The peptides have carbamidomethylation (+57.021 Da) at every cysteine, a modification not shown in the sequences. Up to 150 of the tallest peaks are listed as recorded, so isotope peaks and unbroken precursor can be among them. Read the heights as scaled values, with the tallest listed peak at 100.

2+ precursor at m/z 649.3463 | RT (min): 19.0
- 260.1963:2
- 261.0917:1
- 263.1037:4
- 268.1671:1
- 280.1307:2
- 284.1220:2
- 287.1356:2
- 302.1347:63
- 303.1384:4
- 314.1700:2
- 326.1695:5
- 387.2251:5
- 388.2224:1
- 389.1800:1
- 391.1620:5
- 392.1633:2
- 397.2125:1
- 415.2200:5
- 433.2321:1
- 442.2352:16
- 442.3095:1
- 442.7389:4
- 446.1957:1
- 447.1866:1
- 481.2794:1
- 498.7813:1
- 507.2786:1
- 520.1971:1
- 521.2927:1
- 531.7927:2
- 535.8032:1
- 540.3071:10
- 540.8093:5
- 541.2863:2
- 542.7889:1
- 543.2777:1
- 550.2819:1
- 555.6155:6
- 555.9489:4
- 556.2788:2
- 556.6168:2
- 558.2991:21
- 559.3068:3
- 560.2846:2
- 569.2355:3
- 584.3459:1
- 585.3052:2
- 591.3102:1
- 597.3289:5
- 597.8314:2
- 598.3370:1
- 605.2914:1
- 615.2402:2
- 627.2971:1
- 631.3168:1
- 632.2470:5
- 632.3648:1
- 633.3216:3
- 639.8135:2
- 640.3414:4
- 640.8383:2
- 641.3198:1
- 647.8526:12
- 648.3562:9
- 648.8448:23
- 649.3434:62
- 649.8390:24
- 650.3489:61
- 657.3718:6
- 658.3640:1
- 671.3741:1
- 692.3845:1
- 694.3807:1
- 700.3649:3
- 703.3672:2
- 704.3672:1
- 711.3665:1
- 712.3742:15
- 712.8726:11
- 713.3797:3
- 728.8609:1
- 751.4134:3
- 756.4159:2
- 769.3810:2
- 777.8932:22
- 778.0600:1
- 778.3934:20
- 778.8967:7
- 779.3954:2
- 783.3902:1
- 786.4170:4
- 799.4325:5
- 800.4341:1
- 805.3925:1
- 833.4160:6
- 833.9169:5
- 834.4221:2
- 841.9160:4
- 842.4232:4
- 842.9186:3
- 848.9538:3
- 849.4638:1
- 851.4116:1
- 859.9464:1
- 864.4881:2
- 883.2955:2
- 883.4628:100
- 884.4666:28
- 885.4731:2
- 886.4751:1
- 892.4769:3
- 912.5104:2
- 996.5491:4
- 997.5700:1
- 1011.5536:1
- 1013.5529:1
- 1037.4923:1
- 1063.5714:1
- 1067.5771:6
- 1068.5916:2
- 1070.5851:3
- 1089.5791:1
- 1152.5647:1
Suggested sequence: TEALPEVPGQTR [fairly confident, 90%]
Mods: none
Elemental formula: C55H92N16O20
Calculated monoisotopic mass: 1296.6674 Da
Mass error: +8.2 ppm
Bond coverage: 6 of 11
From protein: ATP-dependent helicase, DEAD/DEAH-box family (dedA, Q1D015)
Residues: 724-735
Protein's organism: Myxococcus xanthus
Measured neutral mass: 1296.678 Da
Order taken from the database: T1-E2, P8-R12
Peak labels:
- b3-H2O, 284.1220
- int GQT, 287.1356
- b3, 302.1347
- b3 iso1, 303.1384
- int EAL, 314.1700
- int PEV, 326.1695
- a4, 387.2251
- b4-H2O, 397.2125
- b4, 415.2200
- y8-H2O 2+, 433.2321
- y8 2+, 442.2352
- y8 2+ iso1, 442.7389
- y9 2+, 498.7813
- y5, 558.2991
- y5 iso1, 559.3068
- precursor-H2O 2+, 640.3414
- precursor-H2O 2+ iso1, 640.8383
- b6, 641.3198
- precursor 2+, 649.3434
- precursor 2+ iso1, 649.8390
- y6, 657.3718
- y7-NH3, 769.3810
- y7, 786.4170
- y8, 883.4628
- y8 iso1, 884.4666
- y8 iso2, 885.4731
- y8 iso3, 886.4751
- y9, 996.5491
- y10, 1067.5771

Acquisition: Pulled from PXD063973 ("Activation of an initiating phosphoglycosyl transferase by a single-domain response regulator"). The sample was obtained from Myxococcus xanthus DK 1622. Digestion enzyme: trypsin. These are HCD spectra acquired on Orbitrap Exploris 480.